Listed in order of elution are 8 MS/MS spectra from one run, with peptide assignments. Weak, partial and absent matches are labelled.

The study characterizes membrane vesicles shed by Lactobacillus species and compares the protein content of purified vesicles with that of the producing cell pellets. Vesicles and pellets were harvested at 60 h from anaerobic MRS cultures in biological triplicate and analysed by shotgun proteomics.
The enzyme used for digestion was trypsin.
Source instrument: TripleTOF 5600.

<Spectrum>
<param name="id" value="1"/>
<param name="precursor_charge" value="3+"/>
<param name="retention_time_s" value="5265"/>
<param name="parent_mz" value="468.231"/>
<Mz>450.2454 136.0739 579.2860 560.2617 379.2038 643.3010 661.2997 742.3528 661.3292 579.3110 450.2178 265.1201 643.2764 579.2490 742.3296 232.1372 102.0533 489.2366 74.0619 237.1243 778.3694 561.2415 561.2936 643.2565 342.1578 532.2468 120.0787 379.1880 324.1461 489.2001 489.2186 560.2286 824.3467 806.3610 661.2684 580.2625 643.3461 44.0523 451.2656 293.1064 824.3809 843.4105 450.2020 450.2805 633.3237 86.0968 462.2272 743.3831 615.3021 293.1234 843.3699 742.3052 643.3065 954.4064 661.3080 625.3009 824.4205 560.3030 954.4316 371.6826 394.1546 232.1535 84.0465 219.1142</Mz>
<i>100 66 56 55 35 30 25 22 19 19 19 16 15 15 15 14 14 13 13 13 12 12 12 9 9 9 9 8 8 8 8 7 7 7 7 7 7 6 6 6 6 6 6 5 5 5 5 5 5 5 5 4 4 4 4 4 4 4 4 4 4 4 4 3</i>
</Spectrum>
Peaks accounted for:
232.1372  y2 +GR
379.2038  y3 +F
450.2454  y4 +A
579.2860  y5 +E
742.3528  y6 +Y
371.6826  y6++
843.4105  y7 +T
633.3237  y11++
342.1578  b3 +HGF
489.2186  b4 +F
560.2617  b5 +A
661.3080  b6 +T
824.3809  b7 +Y
561.2936  y5-H2O
324.1461  b3-H2O
643.3010  b6-H2O
806.3610  b7-H2O
462.2272  precursor-H2O+++
219.1142  internal-FA
237.1243  internal-TY-CO
265.1201  internal-TY
394.1546  internal-TYE
74.0619  immonium T
84.0465  immonium E-H2O
102.0533  immonium E
120.0787  immonium F
136.0739  immonium Y
Sequence: HGFFATYEAFGR
Confidence: 99%
Competing matches: none found
Molecular formula: C67H87N17O17; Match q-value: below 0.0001; Observed mass: 1401.671 Da

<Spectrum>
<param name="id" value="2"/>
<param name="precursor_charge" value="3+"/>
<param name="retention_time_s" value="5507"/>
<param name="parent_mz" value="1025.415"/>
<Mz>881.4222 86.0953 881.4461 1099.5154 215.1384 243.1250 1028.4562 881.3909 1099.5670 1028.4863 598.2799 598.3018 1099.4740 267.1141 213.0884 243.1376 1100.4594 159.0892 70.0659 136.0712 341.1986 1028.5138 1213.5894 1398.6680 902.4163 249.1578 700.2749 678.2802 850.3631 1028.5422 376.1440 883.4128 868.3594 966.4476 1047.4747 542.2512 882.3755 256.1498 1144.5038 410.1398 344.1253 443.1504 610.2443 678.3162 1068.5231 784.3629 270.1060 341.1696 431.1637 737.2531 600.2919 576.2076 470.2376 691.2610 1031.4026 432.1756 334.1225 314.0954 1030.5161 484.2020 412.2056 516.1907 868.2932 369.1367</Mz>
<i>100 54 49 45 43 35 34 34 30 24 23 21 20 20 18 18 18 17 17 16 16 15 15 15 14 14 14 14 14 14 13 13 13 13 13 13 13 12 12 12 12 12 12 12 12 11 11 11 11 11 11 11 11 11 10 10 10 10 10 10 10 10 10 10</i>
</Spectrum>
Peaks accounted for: none made
Sequence: no reliable match
Observed mass: 3073.223 Da

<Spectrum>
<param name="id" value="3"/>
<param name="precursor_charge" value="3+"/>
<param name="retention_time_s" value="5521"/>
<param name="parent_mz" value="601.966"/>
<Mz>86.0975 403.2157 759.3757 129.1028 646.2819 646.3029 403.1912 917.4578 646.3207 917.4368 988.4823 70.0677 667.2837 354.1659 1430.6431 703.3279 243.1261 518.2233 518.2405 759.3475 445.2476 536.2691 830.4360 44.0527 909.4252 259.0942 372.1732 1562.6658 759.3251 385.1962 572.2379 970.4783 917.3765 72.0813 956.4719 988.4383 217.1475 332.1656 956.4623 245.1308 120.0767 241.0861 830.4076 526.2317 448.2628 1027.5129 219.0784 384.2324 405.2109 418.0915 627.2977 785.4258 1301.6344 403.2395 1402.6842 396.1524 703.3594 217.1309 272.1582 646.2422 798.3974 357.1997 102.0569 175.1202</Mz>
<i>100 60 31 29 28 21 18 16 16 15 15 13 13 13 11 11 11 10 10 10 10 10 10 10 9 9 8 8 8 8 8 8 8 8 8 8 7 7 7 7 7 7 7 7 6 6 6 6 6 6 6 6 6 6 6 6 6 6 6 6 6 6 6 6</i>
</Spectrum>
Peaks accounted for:
175.1202  y1 +R
403.2157  y3 +PM
518.2405  y4 +D
646.3029  y5 +Q
759.3757  y6 +L
830.4076  y7 +A
917.4578  y8 +S
988.4823  y9 +A
259.0942  b2 +EE
372.1732  b3 +L
703.3279  b6 +LSM
385.1962  y3-H2O
970.4783  y9-H2O
1301.6344  y12-H2O
241.0861  b2-H2O
354.1659  b3-H2O
798.3974  b7-H2O
956.4719  b9-H2O
1027.5129  b10-H2O
102.0569  a1
219.0784  internal-SM
245.1308  internal-ML
272.1582  internal-LAS
332.1656  internal-LSM
445.2476  internal-LLSM
70.0677  immonium P
86.0975  immonium L/I
Sequence: EELLSMLASALQDPMR
Confidence: 99%
Competing matches: none found
Molecular formula: C76H130N20O26S2; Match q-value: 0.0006; Observed mass: 1802.876 Da

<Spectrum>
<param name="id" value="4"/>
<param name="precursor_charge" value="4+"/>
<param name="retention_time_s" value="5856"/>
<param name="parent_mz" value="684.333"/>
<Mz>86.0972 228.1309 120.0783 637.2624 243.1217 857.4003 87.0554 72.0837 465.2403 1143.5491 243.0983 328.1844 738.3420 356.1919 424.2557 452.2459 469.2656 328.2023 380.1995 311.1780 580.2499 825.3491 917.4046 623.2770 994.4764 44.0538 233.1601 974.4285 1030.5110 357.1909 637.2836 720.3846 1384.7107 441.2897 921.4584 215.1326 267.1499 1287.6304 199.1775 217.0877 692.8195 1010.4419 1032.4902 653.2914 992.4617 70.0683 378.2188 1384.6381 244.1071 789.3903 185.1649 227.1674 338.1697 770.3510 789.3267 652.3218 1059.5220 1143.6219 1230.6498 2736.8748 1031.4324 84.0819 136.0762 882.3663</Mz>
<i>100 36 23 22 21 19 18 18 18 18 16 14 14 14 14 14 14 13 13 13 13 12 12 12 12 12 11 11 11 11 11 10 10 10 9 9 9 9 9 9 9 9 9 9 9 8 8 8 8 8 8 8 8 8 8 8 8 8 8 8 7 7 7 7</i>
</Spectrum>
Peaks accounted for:
465.2403  y5
580.2499  y6 +D
637.2836  y7 +G
738.3420  y8 +T
825.3491  y9 +S
882.3663  y10 +G
1010.4419  y12 +GA
652.3218  y25++++
356.1919  b4
469.2656  b5 +I
992.4617  y12-H2O
921.4584  y19-NH3++
994.4764  y20-H2O++
338.1697  b4-H2O
452.2459  b5-NH3
328.2023  a4
84.0819  immonium K-NH3
86.0972  immonium L/I
87.0554  immonium N
120.0783  immonium F
Sequence: AGNIILFFDEIHQIIGAGSTGDSSGSK
Confidence: 90%
Competing matches: none found
Molecular formula: C120H188N32O41; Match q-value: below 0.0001; Observed mass: 2733.303 Da

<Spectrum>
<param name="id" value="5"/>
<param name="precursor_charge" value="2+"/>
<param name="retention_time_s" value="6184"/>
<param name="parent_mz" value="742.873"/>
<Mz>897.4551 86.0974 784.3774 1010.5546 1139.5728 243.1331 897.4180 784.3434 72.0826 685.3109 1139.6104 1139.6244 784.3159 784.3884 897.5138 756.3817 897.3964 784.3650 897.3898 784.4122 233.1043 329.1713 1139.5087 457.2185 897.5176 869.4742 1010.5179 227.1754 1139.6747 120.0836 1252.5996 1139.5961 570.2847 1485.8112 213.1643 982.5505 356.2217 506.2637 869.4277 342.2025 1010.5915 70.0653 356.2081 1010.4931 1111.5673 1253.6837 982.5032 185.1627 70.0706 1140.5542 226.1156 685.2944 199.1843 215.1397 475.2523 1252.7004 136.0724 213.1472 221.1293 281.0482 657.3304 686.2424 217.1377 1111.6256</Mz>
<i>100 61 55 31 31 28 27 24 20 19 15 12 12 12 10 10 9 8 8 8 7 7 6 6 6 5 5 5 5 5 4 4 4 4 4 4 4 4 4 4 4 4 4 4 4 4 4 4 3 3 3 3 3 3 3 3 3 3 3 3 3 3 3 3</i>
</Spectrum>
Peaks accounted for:
233.1043  y2 +VD
475.2523  y4 +EL
329.1713  b3 +RGD
457.2185  b5 +GA
685.3109  b7 +PM
784.3774  b8 +V
897.4551  b9 +I
1010.5546  b10 +L
1139.5961  b11 +E
570.2847  b11++
1252.7004  b12 +L
1253.6837  y12-H2O
756.3817  a8
869.4742  a9
982.5505  a10
185.1627  internal-VI-CO
199.1843  internal-IL-CO
213.1643  internal-VI
215.1397  internal-LE-CO
226.1156  internal-GAP
227.1754  internal-IL
243.1331  internal-LE
342.2025  internal-ELV
356.2217  internal-ILE
70.0653  immonium P
72.0826  immonium V
86.0974  immonium L/I
Sequence: RGDGAPMVILELVD
Confidence: 99%
Competing matches: none found
Molecular formula: C64H109N17O21S; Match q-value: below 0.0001; Observed mass: 1483.731 Da

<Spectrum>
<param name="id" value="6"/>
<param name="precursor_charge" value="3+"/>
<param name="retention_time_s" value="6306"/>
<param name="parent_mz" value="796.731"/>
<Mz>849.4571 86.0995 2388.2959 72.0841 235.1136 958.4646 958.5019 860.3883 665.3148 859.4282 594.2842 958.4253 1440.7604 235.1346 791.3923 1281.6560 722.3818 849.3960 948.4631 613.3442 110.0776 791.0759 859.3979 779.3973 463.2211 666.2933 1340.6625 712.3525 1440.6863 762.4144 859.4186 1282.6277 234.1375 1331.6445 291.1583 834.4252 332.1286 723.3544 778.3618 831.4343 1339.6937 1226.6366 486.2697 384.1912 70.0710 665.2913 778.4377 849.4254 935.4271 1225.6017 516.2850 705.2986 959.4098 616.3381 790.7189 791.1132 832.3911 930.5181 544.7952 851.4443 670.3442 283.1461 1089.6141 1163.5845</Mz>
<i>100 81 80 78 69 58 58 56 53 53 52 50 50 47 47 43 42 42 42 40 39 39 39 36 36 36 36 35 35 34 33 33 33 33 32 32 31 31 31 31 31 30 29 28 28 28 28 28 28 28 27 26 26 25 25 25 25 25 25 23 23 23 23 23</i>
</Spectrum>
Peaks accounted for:
291.1583  y3 +SGK
594.2842  y6 +AMT
859.4186  y8 +HQ
958.4646  y9 +V
1225.6017  y12 +PAV
613.3442  y12++
1282.6277  y13 +G
1339.6937  y14 +G
670.3442  y14++
1440.7604  y15 +T
235.1136  b2 +HP
463.2211  b4 +DI
665.3148  b6 +AM
778.3618  b7 +L
849.4254  b8 +A
948.4631  b9 +V
1163.5845  b12 +TGG
1331.6445  b14 +PA
705.2986  y7-NH3
712.3525  y15-NH3++
332.1286  b3-H2O
831.4343  b8-H2O
930.5181  b9-H2O
516.2850  b10-H2O++
544.7952  b11-H2O++
790.7189  precursor-H2O+++
791.0759  precursor-NH3+++
Sequence: HPDIAMLAVTGGPAVVHQAMTSGK
Confidence: 99%
Competing matches: none found
Molecular formula: C103H170N30O31S2; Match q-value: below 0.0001; Observed mass: 2387.171 Da

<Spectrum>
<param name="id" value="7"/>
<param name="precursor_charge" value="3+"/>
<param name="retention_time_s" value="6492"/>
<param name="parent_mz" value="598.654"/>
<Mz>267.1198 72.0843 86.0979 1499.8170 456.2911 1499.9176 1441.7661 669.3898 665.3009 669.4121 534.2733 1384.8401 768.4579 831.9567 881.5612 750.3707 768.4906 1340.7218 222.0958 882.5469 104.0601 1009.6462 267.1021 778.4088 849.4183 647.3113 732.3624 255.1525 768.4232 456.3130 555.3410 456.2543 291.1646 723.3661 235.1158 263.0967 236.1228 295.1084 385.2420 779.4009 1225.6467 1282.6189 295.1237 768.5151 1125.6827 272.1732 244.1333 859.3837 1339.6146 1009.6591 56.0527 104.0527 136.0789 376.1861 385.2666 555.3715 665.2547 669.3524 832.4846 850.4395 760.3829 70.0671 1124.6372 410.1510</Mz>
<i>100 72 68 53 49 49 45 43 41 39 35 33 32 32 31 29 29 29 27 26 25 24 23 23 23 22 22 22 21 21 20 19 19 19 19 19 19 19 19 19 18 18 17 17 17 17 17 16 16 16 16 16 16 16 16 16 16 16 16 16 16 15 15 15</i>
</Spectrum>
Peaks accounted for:
272.1732  y2 +PR
385.2666  y3 +L
456.2911  y4 +A
555.3715  y5 +V
669.4121  y6 +N
768.4579  y7 +V
881.5612  y8 +L
1009.6462  y9 +K
1124.6372  y10 +D
1384.8401  y12 +FL
1499.8170  y13 +D
831.9567  y14++ +Y
295.1084  b2 +MY
410.1510  b3 +D
255.1525  y2-NH3
267.1198  a2
376.1861  internal-DFL
70.0671  immonium P
86.0979  immonium L/I
104.0527  immonium M
Sequence: MYDFLDKLVNVALPR
Confidence: 99%
Competing matches: none found
Molecular formula: C83H132N20O22S; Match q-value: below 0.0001; Observed mass: 1792.940 Da

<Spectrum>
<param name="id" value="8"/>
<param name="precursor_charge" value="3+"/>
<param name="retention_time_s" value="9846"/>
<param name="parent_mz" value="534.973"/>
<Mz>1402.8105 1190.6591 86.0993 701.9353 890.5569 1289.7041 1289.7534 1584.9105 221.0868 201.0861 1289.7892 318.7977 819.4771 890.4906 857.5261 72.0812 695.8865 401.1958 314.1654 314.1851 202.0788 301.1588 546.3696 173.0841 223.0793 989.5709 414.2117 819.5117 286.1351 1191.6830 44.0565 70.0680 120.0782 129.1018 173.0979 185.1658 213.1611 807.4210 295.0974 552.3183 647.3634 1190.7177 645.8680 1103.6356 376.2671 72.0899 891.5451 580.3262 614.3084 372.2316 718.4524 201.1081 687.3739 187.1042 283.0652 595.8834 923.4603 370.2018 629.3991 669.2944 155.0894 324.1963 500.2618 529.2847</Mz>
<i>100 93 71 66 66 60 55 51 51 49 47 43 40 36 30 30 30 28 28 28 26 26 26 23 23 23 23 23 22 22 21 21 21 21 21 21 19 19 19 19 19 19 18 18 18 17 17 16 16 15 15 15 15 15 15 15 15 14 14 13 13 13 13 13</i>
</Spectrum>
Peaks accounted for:
376.2671  y3 +TKK
546.3696  y5 +GL
324.1963  y6++ +T
718.4524  y7 +A
819.4771  y8 +T
890.5569  y9 +A
989.5709  y10 +V
1103.6356  y11 +N
552.3183  y11++
1190.6591  y12 +S
1289.7534  y13 +V
1402.8105  y14 +L
701.9353  y14++
201.0861  b2 +AE
314.1654  b3 +L
500.2618  b5 +VS
614.3084  b6 +N
129.1018  y1-H2O
629.3991  y6-H2O
173.0979  a2
529.2847  precursor-NH3+++
185.1658  internal-LV-CO
187.1042  internal-VS
202.0788  internal-SN
213.1611  internal-LV
72.0812  immonium V
86.0993  immonium L/I
891.5451  y9 isotope
Sequence: AELVSNVATATGLTKK
Confidence: 99%
Competing matches: none found
Molecular formula: C69H123N19O24; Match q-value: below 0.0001; Observed mass: 1601.897 Da